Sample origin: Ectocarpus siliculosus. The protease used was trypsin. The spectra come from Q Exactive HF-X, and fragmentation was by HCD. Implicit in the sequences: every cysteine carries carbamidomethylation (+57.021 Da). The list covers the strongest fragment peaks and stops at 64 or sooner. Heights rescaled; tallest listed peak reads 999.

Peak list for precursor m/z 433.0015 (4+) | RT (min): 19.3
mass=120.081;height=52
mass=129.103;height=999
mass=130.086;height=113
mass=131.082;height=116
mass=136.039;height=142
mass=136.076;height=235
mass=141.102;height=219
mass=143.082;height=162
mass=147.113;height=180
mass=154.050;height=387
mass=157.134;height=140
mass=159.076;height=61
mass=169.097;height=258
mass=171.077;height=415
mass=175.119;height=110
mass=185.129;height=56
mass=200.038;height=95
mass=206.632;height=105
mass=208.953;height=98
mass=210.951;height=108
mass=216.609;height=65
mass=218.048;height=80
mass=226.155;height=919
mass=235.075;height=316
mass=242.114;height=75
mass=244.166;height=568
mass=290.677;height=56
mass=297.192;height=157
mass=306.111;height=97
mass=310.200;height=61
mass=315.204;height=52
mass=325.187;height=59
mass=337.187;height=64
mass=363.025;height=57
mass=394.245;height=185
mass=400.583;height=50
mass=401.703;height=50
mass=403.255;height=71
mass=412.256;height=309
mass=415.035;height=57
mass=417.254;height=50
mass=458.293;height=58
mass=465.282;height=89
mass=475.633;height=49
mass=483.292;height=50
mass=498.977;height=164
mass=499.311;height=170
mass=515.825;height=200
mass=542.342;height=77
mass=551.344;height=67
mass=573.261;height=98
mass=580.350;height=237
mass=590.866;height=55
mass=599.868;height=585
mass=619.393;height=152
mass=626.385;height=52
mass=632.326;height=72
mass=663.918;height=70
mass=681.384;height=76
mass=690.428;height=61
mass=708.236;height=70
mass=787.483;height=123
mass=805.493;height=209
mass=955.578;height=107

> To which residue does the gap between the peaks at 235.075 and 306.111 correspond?
Taking the difference yields 71.036, in agreement with alanine (A), residue mass 71.037.

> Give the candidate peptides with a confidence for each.
SM[Oxidation]APKPAPKPKPAPAPK, probability 99%

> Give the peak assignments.
- 129.103: y1-H2O
- 226.155: y2-H2O
- 599.868: y12++
- 244.166: y2
- 171.077: b2-CH4SO
- 235.075: b2
- 412.256: y4
- 580.350: y6
- 805.493: y8
- 515.825: y10++
- 394.245: y4-H2O
- 147.113: y1
- 499.311: y15+++ iso1
- 498.977: y15+++
- 297.192: y3-H2O
- 619.393: PKPAPK internal
- 130.086: y1-NH3
- 206.632: y4++
- 306.111: b3
- 242.114: b3-CH4SO
- 403.255: y8++
- 663.918: y13++
- 551.344: y11++
- 337.187: PAPA internal
- 290.677: y6++
- 315.204: y3
- 483.292: y5

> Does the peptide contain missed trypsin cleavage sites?
Zero.